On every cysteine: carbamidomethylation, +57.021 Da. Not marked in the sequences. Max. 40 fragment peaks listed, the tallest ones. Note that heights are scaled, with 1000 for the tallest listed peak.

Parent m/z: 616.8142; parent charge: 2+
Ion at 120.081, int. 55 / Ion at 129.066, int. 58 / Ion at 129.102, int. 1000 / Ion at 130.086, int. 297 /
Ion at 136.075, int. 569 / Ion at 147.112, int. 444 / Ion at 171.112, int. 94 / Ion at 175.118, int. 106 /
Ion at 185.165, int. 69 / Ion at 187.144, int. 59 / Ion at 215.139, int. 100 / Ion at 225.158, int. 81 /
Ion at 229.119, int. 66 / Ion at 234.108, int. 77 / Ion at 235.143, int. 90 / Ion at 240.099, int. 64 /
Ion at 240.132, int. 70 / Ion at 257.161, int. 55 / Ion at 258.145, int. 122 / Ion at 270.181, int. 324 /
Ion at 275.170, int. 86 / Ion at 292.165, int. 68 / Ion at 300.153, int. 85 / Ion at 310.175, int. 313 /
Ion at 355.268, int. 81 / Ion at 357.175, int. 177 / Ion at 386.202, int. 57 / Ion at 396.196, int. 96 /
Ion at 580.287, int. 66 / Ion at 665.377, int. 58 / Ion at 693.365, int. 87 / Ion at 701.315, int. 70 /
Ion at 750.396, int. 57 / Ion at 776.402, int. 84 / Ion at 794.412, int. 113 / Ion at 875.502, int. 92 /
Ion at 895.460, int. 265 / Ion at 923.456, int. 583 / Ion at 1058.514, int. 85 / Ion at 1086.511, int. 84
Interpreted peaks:
m/z 147.112: y1 +K
m/z 310.175: y2 +Y
m/z 240.099: b2 +(pyro)-QQ
m/z 396.196: b3 +R
m/z 580.287: b5 +PS
m/z 693.365: b6 +L
m/z 794.412: b7 +T
m/z 923.456: b8 +E
m/z 1086.511: b9 +Y
m/z 129.102: y1-18
m/z 130.086: y1-17
m/z 292.165: y2-18
m/z 776.402: b7-18
m/z 895.460: a8
m/z 187.144: internal LT-28
m/z 215.139: internal LT
m/z 136.075: Imm-Y
Plausible peptides:
  (pyro)-QQRPSLTEYK [high]
Modified residues: cyclisation to pyroglutamate on the N-terminus | Theoretical neutral mass: 1231.6197 Da | Error: -4.7 ppm | Matched intensity: 67% | Bonds covered: 7 of 9 | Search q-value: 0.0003

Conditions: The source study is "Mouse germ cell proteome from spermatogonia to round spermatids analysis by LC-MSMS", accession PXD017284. Source organism: Mus musculus. Sample conditions: material: male germ cells; fraction: fraction 2. Digest: trypsin. Precursors were fragmented using HCD; instrument: Q Exactive HF.